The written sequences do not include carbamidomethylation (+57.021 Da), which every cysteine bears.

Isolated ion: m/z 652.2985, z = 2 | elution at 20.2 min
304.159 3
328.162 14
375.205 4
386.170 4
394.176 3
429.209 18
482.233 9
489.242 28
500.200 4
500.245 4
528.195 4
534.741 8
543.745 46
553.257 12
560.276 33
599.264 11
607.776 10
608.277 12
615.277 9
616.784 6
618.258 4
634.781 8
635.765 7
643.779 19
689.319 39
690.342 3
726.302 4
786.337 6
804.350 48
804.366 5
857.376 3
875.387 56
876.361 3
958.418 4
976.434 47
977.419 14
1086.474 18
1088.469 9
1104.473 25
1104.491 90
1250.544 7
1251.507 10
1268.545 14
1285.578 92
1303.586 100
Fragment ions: 375.205 is y_3 +ERA, 489.242 is y_4 +N, 560.276 is y_5 +A, 689.319 is y_6 +E, 804.350 is y_7 +D, 875.387 is y_8 +A, 976.434 is y_9 +T, 1104.491 is y_10 +Q, 616.784 is y_11²⁺ +Q, 328.162 is b_3 +AQQ, 429.209 is b_4 +T, 500.245 is b_5 +A, 615.277 is b_6 +D, 607.776 is b_11²⁺, 786.337 is y_7-H2O, 857.376 is y_8-H2O, 958.418 is y_9-H2O, 1086.474 is y_10-H2O, 543.745 is y_10-H2O²⁺, 608.277 is y_11-NH3²⁺, 482.233 is b_5-H2O, 726.302 is b_7-H2O, 599.264 is b_11-NH3²⁺, 643.779 is parent-NH3²⁺, 1303.586 is parent
Putative IDs: {"AQQTADEANERA": "high"}
Chemical formula: C50H82N18O23
Theoretical neutral mass: 1302.5800 Da
Precursor error: +1.9 ppm
Cleavages seen: 10 of 11
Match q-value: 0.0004
Termini: one end was not made by the enzyme
Order not shown by the fragments: E10-R11

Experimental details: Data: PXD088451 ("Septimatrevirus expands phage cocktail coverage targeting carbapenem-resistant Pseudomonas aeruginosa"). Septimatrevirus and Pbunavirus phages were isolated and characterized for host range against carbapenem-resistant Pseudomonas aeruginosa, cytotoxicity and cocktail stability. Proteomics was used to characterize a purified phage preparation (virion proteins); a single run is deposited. The peptides come from proteins digested with trypsin. Recorded on timsTOF HT.